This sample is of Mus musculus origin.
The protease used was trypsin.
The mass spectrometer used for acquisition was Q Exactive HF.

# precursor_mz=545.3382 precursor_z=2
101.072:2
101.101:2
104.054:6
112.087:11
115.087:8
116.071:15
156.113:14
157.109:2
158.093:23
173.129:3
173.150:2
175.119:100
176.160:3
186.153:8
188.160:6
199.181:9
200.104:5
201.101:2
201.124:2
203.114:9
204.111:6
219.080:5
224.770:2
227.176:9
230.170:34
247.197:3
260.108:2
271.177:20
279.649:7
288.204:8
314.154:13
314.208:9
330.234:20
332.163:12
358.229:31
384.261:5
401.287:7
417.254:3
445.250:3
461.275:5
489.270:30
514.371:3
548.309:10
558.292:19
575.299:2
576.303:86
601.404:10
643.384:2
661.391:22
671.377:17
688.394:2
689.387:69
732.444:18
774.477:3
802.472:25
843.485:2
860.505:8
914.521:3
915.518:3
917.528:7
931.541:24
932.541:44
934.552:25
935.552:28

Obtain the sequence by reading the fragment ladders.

Charge 2+ and m/z 545.3382 put the neutral mass of the precursor at 1088.662 Da.

Start at 19.018 (water plus a proton) and follow the y series from the C-terminus:
y1 175.119: +156.101 = R
y2 288.204: +113.085 = L/I
y3 401.287: +113.083 = L/I
y4 514.371: +113.084 = L/I
y5 601.404: +87.033 = S
y6 732.444: +131.040 = M
Spacing between the final y ion and MH+: 357.23 = Q with the terminal +229.16

With a proton (1.007) as the starting point, the b ladder from the N-terminus reads:
b1 358.229: +357.222 = Q with the terminal +229.16
b2 489.270: +131.041 = M
b3 576.303: +87.033 = S
b4 689.387: +113.084 = L/I
b5 802.472: +113.085 = L/I
MH+ minus water minus the last b ion: 269.19 = a mass that would fit L/I + R

The peptide matched here is [TMT6plex]-QMSLLLR; its mass is calculated as 1088.658 Da. The steps do not tell L from I, so the letters chosen there are not shown by the ladders.

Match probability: 99%
Peak assignments: 175.12: y1, 288.20: y2, 401.29: y3, 514.37: y4, 601.40: y5, 732.44: y6, 358.23: b1, 489.27: b2, 576.30: b3, 689.39: b4, 802.47: b5, 157.11: y1-H2O, 158.09: y1-NH3, 271.18: y2-NH3, 384.26: y3-NH3, 558.29: b3-H2O, 671.38: b4-H2O, 330.23: a1, 461.28: a2, 548.31: a3, 661.39: a4, 774.48: a5, 173.13: int SL-CO, 199.18: int LL-CO, 201.12: int SL, 219.08: int MS, 227.18: int LL, 314.15: int MSL-H2O, 314.21: int SLL, 332.16: int MSL, 445.25: int MSLL, 101.07: imm(Q), 104.05: imm(M), 112.09: imm(R-NH3), 230.17: intact tag